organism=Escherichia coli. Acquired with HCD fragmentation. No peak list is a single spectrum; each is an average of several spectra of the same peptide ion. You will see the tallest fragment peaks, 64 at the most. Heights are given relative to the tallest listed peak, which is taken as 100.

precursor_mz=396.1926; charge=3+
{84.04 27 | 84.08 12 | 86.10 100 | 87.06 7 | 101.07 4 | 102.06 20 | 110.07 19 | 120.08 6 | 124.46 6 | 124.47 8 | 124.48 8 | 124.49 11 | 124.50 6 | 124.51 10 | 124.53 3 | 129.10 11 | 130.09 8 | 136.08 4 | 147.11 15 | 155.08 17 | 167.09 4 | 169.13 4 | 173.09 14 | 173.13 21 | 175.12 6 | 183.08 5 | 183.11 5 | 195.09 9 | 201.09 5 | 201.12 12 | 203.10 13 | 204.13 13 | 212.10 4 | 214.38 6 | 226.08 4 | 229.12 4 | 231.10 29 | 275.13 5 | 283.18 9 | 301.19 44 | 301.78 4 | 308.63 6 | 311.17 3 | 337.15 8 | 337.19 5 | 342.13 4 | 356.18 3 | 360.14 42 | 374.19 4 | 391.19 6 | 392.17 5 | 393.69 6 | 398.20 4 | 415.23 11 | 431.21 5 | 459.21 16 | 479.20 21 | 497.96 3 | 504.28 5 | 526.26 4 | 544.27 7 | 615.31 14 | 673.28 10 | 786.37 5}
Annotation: 175.12 -> y1 +R | 392.17 -> y3 +GC(+57.02) | 479.20 -> y4 +S | 308.63 -> y5^2 +H | 673.28 -> y6 +G | 337.15 -> y6^2 | 786.37 -> y7 +L | 393.69 -> y7^2 | 201.09 -> b2 +EA | 398.20 -> b8^2 | 231.10 -> y4-18^2 | 183.08 -> b2-18 | 102.06 -> a1 | 173.09 -> a2 | 84.04 -> immonium E-18 | 86.10 -> immonium L/I | 110.07 -> immonium H
Match: EASLLGHSGC(+57.02)R [firm]
Mods: carbamidomethylation on C10 | Elemental formula: C47H79N17O17S | Backbone bonds with an ion: 7 of 10 | Source protein: Uncharacterized chaperone protein YegD (yegD, P36928) | Location: 239-249 | Order taken from the database: E1-A2, S3-L4, G9-C10